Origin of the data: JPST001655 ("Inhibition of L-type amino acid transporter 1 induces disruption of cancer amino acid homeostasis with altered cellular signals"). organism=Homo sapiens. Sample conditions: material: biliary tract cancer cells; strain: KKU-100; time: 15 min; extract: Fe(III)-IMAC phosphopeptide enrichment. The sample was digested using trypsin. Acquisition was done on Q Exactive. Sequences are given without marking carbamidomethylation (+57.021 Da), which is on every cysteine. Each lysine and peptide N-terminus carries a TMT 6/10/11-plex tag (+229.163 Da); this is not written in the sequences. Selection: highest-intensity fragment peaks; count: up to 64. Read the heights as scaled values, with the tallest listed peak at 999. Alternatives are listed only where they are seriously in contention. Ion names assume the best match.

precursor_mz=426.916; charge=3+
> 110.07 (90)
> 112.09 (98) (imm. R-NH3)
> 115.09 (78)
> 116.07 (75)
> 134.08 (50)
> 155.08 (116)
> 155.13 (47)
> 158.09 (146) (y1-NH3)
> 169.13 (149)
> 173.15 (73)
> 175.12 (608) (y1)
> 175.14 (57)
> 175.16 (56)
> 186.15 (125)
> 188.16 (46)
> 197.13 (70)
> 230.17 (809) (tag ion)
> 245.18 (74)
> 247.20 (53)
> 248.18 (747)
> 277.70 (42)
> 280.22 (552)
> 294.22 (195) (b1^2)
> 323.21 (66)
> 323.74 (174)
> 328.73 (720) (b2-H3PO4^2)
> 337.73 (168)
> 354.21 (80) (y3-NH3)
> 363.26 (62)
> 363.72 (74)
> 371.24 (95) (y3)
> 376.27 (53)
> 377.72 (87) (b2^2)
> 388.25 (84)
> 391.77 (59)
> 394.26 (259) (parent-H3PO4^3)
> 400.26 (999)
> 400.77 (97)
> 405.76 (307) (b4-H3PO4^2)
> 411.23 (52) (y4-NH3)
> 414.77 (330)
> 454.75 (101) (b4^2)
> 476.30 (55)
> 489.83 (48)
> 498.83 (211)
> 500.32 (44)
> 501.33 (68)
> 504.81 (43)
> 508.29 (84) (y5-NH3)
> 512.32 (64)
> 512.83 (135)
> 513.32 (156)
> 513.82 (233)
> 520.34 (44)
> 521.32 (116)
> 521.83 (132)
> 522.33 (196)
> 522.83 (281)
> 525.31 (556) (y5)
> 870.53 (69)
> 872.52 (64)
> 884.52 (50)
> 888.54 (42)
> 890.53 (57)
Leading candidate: KS(+79.97)PGPVR
Conf.: 98%
Modified residues: phosphorylation on S2 | Monoisotopic mass: 1277.7263 Da | Share of listed intensity explained: 38% | Bond coverage: 4 of 6 | Organism: Homo sapiens | Residues the ladder does not order: P3-G4, P5-V6